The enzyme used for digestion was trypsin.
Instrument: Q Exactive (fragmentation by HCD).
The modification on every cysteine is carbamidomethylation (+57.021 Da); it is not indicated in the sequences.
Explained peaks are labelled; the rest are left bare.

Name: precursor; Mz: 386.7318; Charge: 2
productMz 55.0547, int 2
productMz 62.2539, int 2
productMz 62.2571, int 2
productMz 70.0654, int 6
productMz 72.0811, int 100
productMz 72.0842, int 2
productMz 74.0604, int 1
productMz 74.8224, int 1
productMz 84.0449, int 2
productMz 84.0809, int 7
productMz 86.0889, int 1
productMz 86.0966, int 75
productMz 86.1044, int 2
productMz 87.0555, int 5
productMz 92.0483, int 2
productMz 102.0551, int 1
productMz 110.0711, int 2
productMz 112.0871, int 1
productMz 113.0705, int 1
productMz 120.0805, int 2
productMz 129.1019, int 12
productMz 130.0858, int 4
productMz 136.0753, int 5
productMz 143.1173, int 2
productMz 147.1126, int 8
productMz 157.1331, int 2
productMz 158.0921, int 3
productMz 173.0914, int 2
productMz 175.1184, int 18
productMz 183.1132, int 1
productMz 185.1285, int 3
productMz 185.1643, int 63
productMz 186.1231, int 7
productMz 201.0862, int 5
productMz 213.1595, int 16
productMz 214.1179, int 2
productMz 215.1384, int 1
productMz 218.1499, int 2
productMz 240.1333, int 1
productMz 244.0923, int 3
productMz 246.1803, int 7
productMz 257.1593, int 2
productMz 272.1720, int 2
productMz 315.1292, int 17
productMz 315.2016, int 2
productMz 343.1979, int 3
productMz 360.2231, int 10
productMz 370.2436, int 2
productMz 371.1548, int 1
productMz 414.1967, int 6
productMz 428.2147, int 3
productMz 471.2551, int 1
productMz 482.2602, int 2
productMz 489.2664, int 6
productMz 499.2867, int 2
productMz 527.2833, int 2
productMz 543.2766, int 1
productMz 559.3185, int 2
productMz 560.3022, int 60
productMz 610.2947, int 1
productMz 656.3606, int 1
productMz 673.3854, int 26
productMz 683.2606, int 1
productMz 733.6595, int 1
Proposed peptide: unidentified
Observed mass: 771.449 Da